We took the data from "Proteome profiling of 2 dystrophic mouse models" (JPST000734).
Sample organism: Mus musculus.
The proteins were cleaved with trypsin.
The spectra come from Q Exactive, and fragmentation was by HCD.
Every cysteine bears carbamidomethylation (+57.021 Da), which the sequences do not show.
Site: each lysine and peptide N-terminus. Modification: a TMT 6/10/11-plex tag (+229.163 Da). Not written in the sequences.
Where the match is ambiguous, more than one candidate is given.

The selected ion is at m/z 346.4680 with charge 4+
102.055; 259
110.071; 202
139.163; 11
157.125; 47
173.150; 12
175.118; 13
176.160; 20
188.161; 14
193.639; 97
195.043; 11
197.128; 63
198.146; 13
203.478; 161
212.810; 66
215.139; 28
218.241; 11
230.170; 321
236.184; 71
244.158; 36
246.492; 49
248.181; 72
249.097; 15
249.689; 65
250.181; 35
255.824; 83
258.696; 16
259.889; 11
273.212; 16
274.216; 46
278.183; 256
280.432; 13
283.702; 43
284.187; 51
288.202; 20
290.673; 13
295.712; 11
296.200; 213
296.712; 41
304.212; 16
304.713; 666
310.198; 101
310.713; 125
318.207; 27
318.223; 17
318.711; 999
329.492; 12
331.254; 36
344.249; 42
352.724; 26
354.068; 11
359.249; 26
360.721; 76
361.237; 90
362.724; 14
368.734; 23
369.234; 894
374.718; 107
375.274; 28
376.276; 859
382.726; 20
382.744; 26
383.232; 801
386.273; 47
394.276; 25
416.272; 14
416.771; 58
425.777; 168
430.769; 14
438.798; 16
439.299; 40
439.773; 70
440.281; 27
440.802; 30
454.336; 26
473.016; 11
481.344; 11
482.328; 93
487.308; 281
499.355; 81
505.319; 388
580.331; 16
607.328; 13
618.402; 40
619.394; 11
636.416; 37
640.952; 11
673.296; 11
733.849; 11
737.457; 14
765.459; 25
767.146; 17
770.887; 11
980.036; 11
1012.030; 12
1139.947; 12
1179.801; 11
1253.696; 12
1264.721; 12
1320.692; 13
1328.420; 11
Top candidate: RIHELEK, very strong, 99%
Mods: only the fixed ones | Molecular formula: C56[13C]8H109N15[15N]2O16 | Intensity explained: 55% | Neutral mass: 1381.843 Da | Order not shown by the fragments: none
Interpreted peaks: 318.711 (b3²⁺); 376.276 (y1); 383.232 (b4²⁺); 505.319 (y2); 230.170 (tag ion); 487.308 (y2-H2O); 102.055 (imm(E)); 110.071 (imm(H)); 374.718 (b4-NH3²⁺); 310.198 (b3-NH3²⁺); 193.639 (b1²⁺); 482.328 (b2-NH3); 255.824 (b4³⁺); 499.355 (b2); 439.773 (b5²⁺); 212.810 (b3³⁺); 386.273 (b1); 618.402 (y3); 636.416 (b3); 244.158 (y2-H2O²⁺); 250.181 (b2²⁺); 440.281 (b5²⁺ M+1); 359.249 (y1-NH3); 765.459 (b4); 737.457 (a4); 430.769 (b5-H2O²⁺); 481.344 (b2-H2O); 619.394 (b3-NH3)